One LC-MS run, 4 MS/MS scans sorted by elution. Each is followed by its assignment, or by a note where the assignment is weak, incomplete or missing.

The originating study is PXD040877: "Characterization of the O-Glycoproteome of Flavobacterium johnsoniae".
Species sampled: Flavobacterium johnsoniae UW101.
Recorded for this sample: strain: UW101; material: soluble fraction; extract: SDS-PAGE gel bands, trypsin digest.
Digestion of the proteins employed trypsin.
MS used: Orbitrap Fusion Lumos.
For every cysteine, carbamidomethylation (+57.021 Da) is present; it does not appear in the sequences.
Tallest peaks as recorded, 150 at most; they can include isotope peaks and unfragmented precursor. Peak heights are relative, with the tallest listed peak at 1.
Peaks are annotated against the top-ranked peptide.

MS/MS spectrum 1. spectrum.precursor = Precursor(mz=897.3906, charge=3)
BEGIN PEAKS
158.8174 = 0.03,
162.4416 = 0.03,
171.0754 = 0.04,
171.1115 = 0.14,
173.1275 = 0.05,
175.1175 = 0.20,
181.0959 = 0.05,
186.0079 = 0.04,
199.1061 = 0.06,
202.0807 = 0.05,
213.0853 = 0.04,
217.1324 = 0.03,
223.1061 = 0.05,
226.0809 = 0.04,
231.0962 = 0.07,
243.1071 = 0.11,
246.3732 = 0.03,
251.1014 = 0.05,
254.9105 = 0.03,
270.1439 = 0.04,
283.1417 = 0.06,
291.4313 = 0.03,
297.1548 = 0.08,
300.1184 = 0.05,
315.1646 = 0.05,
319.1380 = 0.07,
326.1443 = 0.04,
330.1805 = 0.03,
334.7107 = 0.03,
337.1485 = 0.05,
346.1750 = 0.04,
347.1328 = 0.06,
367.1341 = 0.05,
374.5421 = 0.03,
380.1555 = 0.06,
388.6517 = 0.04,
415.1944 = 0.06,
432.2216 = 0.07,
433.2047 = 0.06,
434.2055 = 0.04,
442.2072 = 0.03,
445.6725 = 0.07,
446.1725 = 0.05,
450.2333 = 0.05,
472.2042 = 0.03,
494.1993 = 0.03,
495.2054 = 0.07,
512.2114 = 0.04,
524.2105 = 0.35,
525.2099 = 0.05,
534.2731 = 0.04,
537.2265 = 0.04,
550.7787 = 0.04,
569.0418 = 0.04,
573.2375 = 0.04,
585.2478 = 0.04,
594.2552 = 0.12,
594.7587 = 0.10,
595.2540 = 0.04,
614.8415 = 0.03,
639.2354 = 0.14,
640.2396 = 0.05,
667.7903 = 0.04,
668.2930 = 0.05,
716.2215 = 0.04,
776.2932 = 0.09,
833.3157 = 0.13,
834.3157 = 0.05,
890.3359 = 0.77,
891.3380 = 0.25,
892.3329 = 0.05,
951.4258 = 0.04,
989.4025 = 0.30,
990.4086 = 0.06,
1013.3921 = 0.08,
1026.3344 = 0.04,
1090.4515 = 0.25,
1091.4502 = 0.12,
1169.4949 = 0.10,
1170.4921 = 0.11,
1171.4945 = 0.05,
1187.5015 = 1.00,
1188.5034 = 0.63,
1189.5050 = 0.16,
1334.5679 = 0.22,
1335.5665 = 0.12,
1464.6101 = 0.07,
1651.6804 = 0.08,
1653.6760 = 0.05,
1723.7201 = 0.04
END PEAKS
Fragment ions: y1 (175.1175); y4 (524.2105); y5 (639.2354); y6 (776.2932); y6²⁺ (388.6517); y7 (833.3157); y8 (890.3359); y8²⁺ (445.6725); y9 (989.4025); y9²⁺ (495.2054); y10 (1090.4515); y11 (1187.5015); y11²⁺ (594.2552); y12 (1334.5679); y12²⁺ (667.7903); y15 (1651.6804); b2 (171.1115); b4 (315.1646); y11-H2O (1169.4949); y11-H2O²⁺ (585.2478); b4-H2O (297.1548); internal PT-H2O (181.0959); internal PT (199.1061); internal GGS (202.0807); internal TE-H2O (213.0853); internal SY-CO (223.1061); internal TE (231.0962); internal NQ (243.1071); internal SY (251.1014); internal FPT (346.1750); internal GGHD (367.1341); internal SYFN (512.2114); y8²⁺ 13C (446.1725); y4 13C (525.2099); y11²⁺ 13C (594.7587); y5 13C (640.2396); y12²⁺ 13C (668.2930); y7 13C (834.3157); y8 13C (891.3380); y9 13C (990.4086); y10 13C (1091.4502); y11-H2O 13C (1170.4921); y11-H2O 13C2 (1171.4945); y11 13C (1188.5034); y11 13C2 (1189.5050); y12 13C (1335.5665)
Peptide: LGGSYFNQTASTEFPTVGGHDAM[Dioxidation]DR
Certainty: 85%
Runners-up: something else (15%)
Monoisotopic mass: 2689.1715 Da; Mass error: -8.0 ppm; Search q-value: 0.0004; Protein's organism: Flavobacterium johnsoniae; Observed mass: 2689.150 Da

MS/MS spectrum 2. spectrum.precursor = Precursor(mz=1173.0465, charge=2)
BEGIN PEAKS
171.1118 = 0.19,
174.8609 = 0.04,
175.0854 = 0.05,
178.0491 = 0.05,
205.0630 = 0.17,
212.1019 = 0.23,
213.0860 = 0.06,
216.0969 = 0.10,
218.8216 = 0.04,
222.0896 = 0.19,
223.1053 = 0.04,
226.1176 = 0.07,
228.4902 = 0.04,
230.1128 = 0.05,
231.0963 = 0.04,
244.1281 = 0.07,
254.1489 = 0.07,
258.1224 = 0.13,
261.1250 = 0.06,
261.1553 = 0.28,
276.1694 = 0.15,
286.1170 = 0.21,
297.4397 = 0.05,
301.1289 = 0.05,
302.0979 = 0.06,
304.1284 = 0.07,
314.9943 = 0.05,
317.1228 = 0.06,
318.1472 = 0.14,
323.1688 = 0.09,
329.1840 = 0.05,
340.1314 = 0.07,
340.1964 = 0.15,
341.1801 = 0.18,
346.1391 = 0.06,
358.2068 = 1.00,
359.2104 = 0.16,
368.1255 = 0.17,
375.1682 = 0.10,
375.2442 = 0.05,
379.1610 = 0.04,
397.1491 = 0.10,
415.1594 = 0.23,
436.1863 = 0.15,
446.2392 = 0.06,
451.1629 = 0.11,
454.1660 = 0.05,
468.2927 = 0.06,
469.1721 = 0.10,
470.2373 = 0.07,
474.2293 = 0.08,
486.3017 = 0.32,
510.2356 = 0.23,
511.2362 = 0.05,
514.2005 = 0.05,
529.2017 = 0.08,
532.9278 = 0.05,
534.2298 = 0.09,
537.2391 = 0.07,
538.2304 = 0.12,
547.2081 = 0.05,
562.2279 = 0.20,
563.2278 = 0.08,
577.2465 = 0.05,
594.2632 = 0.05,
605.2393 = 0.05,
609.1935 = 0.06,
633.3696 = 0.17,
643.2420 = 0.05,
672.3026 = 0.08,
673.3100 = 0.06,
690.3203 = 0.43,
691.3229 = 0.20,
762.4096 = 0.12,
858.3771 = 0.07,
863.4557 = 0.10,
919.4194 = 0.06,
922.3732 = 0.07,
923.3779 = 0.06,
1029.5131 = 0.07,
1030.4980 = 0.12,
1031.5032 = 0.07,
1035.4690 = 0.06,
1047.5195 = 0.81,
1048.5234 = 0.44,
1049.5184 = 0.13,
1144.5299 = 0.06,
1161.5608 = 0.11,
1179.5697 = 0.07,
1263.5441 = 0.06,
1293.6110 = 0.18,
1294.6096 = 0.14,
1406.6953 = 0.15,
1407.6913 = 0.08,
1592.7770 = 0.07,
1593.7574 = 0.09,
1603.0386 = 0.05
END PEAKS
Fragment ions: y2 (261.1553); y3 (358.2068); y4 (486.3017); y5 (633.3696); y6 (762.4096); y7 (863.4557); y9 (1179.5697); y10 (1293.6110); y11 (1406.6953); y12 (1592.7770); y18²⁺ (1144.5299); b2 (171.1118); b3 (318.1472); b4 (375.1682); b5 (538.2304); y2-NH3 (244.1281); y3-H2O (340.1964); y3-NH3 (341.1801); y4-H2O (468.2927); y8-H2O (1047.5195); y9-H2O (1161.5608); b3-CH4SO (254.1489); b5-CH4SO (474.2293); b8-NH3 (922.3732); b11-NH3 (1263.5441); a5 (510.2356); internal M[Oxidation]G (205.0630); internal PN (212.1019); internal TE-H2O (213.0860); internal TN (216.0969); internal TE (231.0963); internal IM[Oxidation] (261.1250); internal FK (276.1694); internal W[Oxidation]T-H2O (286.1170); internal NW (301.1289); internal W[Oxidation]T (304.1284); internal NW[Oxidation] (317.1228); internal M[Oxidation]GY (368.1255); internal YTN (379.1610); internal M[Oxidation]GYT (469.1721); internal NW[Oxidation]TE (547.2081); y3 13C (359.2104); a5 13C (511.2362); b8-NH3 13C (923.3779); y8-H2O 13C (1048.5234); y8-H2O 13C2 (1049.5184); y10 13C (1294.6096); y11 13C (1407.6913)
Peptide: GIM[Oxidation]GYTNWLNNW[Oxidation]TEFKPNK
Certainty: 75%
Runners-up: something else (25%)
Observed mass: 2344.078 Da

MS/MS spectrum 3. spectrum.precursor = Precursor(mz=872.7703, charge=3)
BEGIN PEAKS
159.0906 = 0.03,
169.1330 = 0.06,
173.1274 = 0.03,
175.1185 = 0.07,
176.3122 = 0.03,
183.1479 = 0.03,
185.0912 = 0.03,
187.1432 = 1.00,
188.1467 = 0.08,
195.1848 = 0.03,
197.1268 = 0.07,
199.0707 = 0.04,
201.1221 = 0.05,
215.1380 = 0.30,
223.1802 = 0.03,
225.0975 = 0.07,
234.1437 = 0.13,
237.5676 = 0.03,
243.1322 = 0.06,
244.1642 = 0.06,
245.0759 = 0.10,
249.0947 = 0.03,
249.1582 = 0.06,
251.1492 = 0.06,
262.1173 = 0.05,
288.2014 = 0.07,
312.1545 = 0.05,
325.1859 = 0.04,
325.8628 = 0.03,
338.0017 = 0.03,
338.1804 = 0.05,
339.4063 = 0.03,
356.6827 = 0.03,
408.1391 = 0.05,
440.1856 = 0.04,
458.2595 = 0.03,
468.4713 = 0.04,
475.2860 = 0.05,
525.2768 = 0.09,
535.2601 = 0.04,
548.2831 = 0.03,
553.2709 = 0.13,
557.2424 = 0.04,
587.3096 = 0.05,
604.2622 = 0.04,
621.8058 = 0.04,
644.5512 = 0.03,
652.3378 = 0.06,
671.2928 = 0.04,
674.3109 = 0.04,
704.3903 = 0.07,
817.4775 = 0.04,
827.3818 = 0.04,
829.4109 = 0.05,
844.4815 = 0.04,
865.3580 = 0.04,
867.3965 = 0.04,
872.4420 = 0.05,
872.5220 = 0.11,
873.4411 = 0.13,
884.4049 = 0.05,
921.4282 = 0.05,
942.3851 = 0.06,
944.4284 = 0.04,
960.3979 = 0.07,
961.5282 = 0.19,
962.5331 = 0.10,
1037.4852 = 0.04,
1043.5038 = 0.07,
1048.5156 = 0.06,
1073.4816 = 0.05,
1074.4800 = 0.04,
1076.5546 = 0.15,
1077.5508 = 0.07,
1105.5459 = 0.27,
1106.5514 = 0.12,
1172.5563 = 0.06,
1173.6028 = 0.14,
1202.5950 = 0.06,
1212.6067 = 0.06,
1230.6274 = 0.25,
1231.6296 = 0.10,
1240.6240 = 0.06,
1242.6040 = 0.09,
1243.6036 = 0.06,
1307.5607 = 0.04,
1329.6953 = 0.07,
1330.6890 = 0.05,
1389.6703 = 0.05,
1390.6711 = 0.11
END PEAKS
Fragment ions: y2 (234.1437); y4 (475.2860); y6 (704.3903); y7 (817.4775); y9 (961.5282); y10 (1076.5546); y11 (1173.6028); y11²⁺ (587.3096); y12 (1230.6274); y13 (1329.6953); b2 (215.1380); y4-NH3 (458.2595); y12-H2O (1212.6067); b2-H2O (197.1268); b5-H2O (604.2622); a2 (187.1432); internal IS-CO (173.1274); internal IS (201.1221); internal SH (225.0975); internal LE (243.1322); internal ED (245.0759); internal HL (251.1492); internal SHL (338.1804); internal EDY (408.1391); internal SQSH (440.1856); a2 13C (188.1467); y9 13C (962.5331); y10 13C (1077.5508); y12 13C (1231.6296); y13 13C (1330.6890)
Peptide: TLEDYISQSHLVGPN[Deamidated]GSLTQQISK
Certainty: 90%
Monoisotopic mass: 2615.3079 Da; Mass error: -7.2 ppm; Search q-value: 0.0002; Protein's organism: Flavobacterium johnsoniae; Observed mass: 2615.289 Da

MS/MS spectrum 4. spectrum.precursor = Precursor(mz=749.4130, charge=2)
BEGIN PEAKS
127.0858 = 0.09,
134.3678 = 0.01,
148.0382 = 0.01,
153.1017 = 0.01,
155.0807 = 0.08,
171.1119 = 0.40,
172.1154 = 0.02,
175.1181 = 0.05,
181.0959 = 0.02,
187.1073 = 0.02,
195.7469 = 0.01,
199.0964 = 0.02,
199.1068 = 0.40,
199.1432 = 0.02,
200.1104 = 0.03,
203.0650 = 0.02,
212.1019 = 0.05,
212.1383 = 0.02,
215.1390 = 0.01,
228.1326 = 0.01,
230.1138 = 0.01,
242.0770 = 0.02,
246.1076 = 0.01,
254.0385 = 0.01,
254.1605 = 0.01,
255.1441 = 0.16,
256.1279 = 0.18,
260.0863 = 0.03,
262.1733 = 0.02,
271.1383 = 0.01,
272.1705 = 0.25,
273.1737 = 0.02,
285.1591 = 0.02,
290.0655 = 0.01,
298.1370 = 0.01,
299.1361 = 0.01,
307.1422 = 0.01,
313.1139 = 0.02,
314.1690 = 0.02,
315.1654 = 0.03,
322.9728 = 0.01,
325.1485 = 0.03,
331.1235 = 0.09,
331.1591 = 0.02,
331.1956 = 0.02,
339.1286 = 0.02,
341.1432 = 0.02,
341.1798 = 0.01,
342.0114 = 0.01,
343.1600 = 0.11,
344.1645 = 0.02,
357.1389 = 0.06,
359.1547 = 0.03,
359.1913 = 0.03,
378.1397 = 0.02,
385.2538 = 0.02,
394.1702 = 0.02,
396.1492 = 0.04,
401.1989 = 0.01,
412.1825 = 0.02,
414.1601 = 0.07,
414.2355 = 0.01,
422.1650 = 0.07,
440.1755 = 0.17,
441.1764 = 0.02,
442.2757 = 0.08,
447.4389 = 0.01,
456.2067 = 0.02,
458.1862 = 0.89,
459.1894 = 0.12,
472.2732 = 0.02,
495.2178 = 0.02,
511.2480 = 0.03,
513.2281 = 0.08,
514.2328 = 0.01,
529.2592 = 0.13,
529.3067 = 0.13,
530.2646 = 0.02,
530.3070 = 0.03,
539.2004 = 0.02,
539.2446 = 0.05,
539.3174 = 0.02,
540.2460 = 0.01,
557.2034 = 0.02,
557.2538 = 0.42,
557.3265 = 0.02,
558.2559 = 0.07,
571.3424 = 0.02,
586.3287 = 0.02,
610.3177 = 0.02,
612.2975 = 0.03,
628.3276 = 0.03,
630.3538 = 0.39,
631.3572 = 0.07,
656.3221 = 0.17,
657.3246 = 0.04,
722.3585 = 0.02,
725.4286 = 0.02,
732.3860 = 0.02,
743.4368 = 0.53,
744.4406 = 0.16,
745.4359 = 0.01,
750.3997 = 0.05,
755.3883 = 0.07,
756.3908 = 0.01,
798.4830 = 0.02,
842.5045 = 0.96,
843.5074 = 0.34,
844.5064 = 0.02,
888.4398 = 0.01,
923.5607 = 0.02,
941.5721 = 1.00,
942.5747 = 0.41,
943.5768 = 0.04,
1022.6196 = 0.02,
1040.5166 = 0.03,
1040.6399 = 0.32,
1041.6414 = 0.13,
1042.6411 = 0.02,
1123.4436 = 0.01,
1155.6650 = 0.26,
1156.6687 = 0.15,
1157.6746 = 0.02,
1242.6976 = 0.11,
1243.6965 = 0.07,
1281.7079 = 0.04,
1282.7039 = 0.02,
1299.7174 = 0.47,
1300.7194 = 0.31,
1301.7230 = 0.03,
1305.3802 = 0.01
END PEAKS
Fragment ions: y1 (175.1181); y2 (272.1705); y3 (385.2538); y4 (442.2757); y5 (529.3067); y6 (630.3538); y7 (743.4368); y8 (842.5045); y9 (941.5721); y10 (1040.6399); y11 (1155.6650); y12 (1242.6976); y13 (1299.7174); b2 (199.1068); b3 (256.1279); b4 (343.1600); b5 (458.1862); b6 (557.2538); b7 (656.3221); b8 (755.3883); y2-H2O (254.1605); y2-NH3 (255.1441); y7-H2O (725.4286); y9-H2O (923.5607); y13-H2O (1281.7079); b2-H2O (181.0959); b4-H2O (325.1485); b5-H2O (440.1755); b6-H2O (539.2446); a2 (171.1119); a3 (228.1326); a4 (315.1654); a6 (529.2592); a7 (628.3276); internal VV (199.1432); internal SD (203.0650); internal IT (215.1390); internal GSD-H2O (242.0770); internal TSG (246.1076); internal GSD (260.0863); internal DVV (314.1690); internal AGSD (331.1235); internal GSDV (359.1547); internal ITSG (359.1913); internal SDVV (401.1989); a2 13C (172.1154); b2 13C (200.1104); y2 13C (273.1737); b4 13C (344.1645); b5-H2O 13C (441.1764); b5 13C (459.1894); a6 13C (530.2646); y5 13C (530.3070); b6-H2O 13C (540.2460); b6 13C (558.2559); y6 13C (631.3572); b7 13C (657.3246); y7 13C (744.4406); b8 13C (756.3908); y8 13C (843.5074); y8 13C2 (844.5064); y9 13C (942.5747); y9 13C2 (943.5768); y10 13C (1041.6414); y10 13C2 (1042.6411); y11 13C (1156.6687); y11 13C2 (1157.6746); y12 13C (1243.6965); y13-H2O 13C (1282.7039); y13 13C (1300.7194); y13 13C2 (1301.7230)
Peptide: [Delta:H(2)C(2)]-TAGSDVVVITSGIPR
Certainty: 85%
Runners-up: something else (15%)
Monoisotopic mass: 1496.8199 Da; Mass error: -5.6 ppm; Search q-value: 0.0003; Protein's organism: Flavobacterium johnsoniae; Observed mass: 1496.811 Da